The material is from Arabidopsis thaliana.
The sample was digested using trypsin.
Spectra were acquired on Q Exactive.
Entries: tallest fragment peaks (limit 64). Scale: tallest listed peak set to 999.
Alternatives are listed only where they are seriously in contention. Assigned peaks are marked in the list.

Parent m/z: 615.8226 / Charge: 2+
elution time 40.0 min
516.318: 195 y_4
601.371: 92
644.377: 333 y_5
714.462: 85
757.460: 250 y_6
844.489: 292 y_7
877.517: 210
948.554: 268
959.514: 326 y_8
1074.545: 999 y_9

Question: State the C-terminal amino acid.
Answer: That is arginine (R).

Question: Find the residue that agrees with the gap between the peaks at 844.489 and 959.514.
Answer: Observed difference: 115.025. Matching residue: aspartate (D). Residue mass: 115.027.

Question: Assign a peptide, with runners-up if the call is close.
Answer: GVDDSLQDILR
Probability: 99%
Lower-ranked matches: nothing close

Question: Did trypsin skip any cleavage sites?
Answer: No, none.